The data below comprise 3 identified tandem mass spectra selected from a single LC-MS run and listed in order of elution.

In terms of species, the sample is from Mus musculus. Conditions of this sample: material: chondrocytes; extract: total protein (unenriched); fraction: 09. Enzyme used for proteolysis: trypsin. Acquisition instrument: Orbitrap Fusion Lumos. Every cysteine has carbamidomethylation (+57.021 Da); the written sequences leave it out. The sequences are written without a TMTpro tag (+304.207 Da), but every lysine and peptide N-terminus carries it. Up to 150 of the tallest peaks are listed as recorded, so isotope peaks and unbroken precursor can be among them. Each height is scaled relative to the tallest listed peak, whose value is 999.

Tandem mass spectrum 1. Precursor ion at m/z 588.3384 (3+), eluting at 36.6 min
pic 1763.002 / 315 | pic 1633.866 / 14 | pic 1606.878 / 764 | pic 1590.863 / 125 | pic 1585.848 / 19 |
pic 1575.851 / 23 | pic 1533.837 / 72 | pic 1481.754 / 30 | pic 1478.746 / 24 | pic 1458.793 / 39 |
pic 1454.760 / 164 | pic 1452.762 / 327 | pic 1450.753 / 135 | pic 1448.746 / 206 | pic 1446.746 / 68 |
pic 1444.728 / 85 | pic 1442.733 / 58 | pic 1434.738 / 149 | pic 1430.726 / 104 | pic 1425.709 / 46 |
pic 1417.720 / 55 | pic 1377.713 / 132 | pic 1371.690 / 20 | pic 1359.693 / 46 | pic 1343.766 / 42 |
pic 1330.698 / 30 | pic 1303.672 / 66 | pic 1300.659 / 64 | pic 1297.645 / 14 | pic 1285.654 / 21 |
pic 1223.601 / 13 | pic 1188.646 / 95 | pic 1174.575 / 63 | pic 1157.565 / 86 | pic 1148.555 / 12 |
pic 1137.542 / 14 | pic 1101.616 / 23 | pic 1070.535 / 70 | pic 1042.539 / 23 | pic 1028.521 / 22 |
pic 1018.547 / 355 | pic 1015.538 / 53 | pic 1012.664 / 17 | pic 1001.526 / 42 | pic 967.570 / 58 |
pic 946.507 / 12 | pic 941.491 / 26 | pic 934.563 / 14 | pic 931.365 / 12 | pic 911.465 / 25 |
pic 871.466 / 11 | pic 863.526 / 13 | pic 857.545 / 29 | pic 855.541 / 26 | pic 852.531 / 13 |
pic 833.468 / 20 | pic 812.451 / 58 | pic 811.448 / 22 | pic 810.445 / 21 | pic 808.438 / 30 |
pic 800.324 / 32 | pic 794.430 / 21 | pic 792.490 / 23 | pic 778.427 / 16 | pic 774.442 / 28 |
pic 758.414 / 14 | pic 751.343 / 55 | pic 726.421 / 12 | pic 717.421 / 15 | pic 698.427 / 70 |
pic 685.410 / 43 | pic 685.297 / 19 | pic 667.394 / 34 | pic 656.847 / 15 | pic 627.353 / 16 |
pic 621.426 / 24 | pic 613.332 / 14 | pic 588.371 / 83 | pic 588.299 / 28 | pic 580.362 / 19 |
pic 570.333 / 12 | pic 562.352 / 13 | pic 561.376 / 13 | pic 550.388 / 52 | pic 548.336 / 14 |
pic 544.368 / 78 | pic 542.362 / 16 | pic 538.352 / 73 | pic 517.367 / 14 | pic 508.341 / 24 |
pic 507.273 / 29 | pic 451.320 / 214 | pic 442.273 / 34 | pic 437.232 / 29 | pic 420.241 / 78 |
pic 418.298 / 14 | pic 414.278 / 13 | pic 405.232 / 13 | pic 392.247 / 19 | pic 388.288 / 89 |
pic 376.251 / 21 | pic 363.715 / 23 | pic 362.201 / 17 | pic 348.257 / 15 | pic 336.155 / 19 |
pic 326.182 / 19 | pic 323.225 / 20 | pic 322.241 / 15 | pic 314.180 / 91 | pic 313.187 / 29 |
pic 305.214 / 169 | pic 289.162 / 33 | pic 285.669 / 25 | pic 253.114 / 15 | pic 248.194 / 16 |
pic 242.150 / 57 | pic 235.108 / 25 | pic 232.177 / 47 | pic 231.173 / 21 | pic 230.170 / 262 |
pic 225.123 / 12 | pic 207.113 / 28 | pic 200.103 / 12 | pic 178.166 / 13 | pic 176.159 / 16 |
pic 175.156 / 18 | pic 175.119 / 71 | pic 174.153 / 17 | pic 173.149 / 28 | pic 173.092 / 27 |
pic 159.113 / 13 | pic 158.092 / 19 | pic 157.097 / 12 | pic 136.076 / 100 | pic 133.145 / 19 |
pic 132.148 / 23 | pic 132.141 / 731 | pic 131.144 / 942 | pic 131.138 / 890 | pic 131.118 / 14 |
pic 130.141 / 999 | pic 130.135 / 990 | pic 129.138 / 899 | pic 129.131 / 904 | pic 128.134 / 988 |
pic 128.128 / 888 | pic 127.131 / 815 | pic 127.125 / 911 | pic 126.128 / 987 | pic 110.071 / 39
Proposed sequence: DKDEESK, 0.90
Intensity explained: 66%; From protein: SWI/SNF-related matrix-associated actin-dependent regulator of chromatin subfamily A member 4 (Smarca4, Q3TKT4)
Fragment ions:
130.14	tag reporter
130.14	tag reporter
128.13	tag reporter
126.13	tag reporter
131.14	tag reporter
127.13	tag reporter
129.13	tag reporter
129.14	tag reporter
131.14	tag reporter
128.13	tag reporter
127.13	tag reporter
132.14	tag reporter
1763.00	precursor
451.32	y1
305.21	whole tag
420.24	b1
538.35	y2
967.57	b3
1343.77	y6
667.39	y3
911.47	y5
132.15	tag reporter
133.15	tag reporter
392.25	a1
778.43	y4-H2O
656.85	b6^2+
613.33	b5^2+

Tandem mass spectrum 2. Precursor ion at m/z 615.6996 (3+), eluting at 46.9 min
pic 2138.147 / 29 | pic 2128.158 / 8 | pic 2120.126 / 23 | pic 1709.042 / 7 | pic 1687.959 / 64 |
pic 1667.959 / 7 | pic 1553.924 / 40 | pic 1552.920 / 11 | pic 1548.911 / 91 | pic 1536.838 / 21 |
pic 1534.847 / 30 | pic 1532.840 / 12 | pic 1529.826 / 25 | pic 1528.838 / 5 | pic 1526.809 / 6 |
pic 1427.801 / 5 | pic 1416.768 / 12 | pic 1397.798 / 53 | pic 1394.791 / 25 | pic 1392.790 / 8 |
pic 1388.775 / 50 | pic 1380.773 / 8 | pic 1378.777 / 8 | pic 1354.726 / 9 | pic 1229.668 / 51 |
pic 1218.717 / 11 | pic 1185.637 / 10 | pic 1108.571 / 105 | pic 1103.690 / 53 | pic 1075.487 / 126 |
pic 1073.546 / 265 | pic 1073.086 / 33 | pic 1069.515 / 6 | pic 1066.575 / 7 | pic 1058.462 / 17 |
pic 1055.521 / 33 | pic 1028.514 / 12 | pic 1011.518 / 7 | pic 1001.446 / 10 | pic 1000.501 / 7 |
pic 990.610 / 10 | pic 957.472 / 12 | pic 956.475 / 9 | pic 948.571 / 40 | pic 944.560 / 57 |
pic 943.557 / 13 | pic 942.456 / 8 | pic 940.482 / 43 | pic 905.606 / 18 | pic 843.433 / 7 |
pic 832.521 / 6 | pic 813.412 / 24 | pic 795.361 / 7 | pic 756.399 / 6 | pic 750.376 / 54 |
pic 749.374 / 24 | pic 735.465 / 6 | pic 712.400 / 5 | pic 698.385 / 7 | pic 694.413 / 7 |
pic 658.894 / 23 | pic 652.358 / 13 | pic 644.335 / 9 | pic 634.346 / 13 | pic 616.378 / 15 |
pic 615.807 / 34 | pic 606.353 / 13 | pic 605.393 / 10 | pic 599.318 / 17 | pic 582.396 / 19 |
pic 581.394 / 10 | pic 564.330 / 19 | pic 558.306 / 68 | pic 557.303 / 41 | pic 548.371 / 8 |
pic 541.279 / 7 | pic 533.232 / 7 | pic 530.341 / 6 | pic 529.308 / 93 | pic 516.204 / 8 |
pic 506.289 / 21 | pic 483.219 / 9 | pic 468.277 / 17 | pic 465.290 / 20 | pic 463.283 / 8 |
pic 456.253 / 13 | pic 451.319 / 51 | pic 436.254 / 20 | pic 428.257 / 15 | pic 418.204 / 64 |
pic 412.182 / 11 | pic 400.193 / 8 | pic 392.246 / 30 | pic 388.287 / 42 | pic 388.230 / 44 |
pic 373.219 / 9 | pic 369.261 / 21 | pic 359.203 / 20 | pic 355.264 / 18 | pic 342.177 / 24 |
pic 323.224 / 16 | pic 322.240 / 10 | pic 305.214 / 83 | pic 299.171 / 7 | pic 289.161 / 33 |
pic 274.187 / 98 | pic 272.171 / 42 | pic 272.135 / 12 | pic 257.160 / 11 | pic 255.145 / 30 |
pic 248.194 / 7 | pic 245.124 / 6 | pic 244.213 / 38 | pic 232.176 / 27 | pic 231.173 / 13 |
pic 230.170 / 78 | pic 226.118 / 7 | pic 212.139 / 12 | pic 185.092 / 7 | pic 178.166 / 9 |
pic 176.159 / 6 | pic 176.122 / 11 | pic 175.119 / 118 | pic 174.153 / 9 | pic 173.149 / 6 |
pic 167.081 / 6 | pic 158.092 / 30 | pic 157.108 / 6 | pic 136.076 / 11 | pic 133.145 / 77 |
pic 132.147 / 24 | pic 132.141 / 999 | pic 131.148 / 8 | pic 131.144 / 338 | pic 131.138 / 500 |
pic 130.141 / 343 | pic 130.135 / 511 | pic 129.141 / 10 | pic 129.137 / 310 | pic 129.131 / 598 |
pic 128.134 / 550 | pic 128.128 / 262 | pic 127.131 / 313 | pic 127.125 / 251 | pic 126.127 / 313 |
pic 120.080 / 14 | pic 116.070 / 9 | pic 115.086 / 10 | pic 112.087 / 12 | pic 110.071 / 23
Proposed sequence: KPAPGAADAVPSR, 0.95; KPAPGAADAVSPR, 0.05
Intensity explained: 69%; From protein: RNA polymerase II elongation factor ELL (Ell, O08856)
Fragment ions, taking the likeliest candidate:
132.14	tag reporter
129.13	tag reporter
128.13	tag reporter
130.14	tag reporter
131.14	tag reporter
130.14	tag reporter
131.14	tag reporter
126.13	tag reporter
127.13	tag reporter
129.14	tag reporter
128.13	tag reporter
127.13	tag reporter
175.12	y1
1108.57	y12
529.31	y5
305.21	whole tag
133.15	tag reporter
940.48	y10
158.09	y1-NH3
342.18	y3-NH3
132.15	tag reporter
658.89	b8^2+
369.26	b1^2+
359.20	y3
905.61	b3
112.09	imm R-NH3
176.12	y1 13C
129.14	tag reporter
644.34	y6
131.15	tag reporter
1011.52	y11
843.43	y9
694.41	b9^2+
530.34	b5^2+
157.11	y1-H2O
245.12	y2-NH3

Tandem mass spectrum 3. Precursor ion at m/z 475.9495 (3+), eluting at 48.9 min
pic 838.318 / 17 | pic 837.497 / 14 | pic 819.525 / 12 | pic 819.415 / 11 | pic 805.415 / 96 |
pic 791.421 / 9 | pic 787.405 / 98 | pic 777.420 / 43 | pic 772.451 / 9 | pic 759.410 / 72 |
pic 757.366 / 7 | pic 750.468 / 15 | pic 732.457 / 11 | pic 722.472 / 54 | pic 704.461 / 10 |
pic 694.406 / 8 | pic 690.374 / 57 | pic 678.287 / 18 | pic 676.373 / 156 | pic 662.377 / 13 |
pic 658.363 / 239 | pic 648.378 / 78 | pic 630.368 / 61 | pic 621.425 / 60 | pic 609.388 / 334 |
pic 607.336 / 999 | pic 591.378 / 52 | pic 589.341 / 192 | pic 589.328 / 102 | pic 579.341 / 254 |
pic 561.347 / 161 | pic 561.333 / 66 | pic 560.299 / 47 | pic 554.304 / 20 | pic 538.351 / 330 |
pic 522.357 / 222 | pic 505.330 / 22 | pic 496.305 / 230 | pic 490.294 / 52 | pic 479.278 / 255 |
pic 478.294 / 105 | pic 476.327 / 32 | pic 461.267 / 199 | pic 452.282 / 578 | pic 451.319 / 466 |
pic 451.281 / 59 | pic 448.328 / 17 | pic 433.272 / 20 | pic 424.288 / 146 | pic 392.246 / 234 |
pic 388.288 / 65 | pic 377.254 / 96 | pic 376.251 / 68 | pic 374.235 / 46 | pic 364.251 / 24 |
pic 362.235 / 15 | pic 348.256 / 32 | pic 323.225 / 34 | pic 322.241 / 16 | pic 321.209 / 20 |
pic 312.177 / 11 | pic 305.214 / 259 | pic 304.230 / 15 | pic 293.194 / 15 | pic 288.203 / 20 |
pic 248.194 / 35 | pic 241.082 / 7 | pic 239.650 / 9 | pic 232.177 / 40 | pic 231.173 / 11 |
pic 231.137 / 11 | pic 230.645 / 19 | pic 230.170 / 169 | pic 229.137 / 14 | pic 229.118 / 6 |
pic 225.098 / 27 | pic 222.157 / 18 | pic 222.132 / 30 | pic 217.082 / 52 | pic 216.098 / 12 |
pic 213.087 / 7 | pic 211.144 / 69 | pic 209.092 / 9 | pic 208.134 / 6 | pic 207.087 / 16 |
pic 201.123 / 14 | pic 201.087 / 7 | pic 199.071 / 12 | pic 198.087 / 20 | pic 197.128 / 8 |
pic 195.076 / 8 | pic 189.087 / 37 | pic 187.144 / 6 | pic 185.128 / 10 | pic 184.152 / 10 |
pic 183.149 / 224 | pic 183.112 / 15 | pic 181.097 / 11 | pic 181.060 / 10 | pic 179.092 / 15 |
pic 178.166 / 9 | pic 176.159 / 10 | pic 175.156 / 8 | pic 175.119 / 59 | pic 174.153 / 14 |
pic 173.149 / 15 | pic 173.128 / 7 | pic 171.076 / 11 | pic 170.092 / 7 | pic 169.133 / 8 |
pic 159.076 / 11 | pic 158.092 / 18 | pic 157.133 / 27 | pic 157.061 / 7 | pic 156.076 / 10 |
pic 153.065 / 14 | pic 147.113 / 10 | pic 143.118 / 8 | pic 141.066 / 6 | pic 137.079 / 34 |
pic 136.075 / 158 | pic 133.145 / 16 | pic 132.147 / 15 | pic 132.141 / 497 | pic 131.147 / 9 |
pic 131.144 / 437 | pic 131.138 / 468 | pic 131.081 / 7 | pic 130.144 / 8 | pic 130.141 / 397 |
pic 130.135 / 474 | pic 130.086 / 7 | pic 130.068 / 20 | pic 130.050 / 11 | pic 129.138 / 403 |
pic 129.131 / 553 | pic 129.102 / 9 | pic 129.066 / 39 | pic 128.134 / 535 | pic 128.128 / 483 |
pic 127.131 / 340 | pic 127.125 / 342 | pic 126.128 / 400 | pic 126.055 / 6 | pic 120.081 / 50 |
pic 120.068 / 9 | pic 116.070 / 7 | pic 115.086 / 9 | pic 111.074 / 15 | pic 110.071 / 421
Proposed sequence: FHSEVAK, 0.99
Intensity explained: 60%; From protein: ADP-ribosylation factor-binding protein GGA2 (Gga2, Q6P5E6)
Fragment ions:
452.28	b1
129.13	tag reporter
128.13	tag reporter
132.14	tag reporter
128.13	tag reporter
130.14	tag reporter
131.14	tag reporter
451.32	y1
131.14	tag reporter
110.07	imm H
129.14	tag reporter
126.13	tag reporter
130.14	tag reporter
127.13	tag reporter
127.13	tag reporter
305.21	whole tag
658.36	b3-H2O
522.36	y2
589.34	b2
561.35	a2
676.37	b3
424.29	a1
787.41	b4-H2O
805.42	b4
648.38	a3
621.43	y3
120.08	imm F
777.42	a4
505.33	y2-NH3
133.15	tag reporter
132.15	tag reporter
111.07	imm H 13C
750.47	y4
837.50	y5
732.46	y4-H2O
131.15	tag reporter
130.14	tag reporter